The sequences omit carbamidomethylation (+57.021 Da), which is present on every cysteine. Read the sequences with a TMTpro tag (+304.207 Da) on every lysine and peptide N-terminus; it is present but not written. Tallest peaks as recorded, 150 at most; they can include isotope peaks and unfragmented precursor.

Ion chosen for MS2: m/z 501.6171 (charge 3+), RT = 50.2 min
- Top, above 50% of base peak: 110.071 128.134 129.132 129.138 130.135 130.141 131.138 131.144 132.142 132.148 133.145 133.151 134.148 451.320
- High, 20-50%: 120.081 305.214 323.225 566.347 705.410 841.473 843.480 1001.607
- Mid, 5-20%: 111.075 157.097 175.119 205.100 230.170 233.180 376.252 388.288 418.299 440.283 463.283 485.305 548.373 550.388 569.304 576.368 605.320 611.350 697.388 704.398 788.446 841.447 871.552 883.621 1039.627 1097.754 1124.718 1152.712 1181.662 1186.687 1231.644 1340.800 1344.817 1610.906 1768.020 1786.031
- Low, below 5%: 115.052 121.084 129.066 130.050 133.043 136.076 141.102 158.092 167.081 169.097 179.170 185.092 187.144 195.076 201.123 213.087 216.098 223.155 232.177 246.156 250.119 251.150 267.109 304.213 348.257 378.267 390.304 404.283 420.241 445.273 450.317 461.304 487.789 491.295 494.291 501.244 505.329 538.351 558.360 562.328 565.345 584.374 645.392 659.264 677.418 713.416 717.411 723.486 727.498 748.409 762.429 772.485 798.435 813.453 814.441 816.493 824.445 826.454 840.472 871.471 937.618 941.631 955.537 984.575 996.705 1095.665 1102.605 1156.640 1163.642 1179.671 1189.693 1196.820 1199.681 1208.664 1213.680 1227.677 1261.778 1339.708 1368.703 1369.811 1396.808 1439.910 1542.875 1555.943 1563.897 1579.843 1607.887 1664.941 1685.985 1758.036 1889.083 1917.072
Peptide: ASLETMDK (confident, 99%)
Modified residues: only the fixed ones
Chemical formula: C52[13C]14H113N11[15N]4O21S
Monoisotopic mass: 1501.8307 Da
Mass error: -0.8 ppm
Cleavages seen: 7 of 7
Measured neutral mass: 1501.829 Da
Order not fixed by the main ion series: none
Peak identities:
131.138: reporter
132.142: reporter
129.138: reporter
130.141: reporter
129.132: reporter
128.134: reporter
130.135: reporter
132.148: reporter
131.144: reporter
133.145: reporter
133.151: reporter
134.148: reporter
451.320: y1
566.347: y2
705.410: b4
305.214: whole tag
463.283: b2
576.368: b3
376.252: b1
697.388: y3
788.446: b5-H2O
548.373: a3
445.273: b2-H2O
348.257: a1
558.360: b3-H2O
677.418: a4
798.435: y4

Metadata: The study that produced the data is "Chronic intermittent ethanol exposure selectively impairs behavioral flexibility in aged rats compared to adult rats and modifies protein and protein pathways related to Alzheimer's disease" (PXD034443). Species sampled: Rattus norvegicus. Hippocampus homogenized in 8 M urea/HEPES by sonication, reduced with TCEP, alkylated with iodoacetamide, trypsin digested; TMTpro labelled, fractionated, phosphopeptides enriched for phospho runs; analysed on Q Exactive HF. Sample details: material: hippocampus; time: aged (70 weeks old at start); tmt mix: ethanol gavage and water gavage rats; fraction: 24. Digestion: trypsin. Run on Q Exactive HF.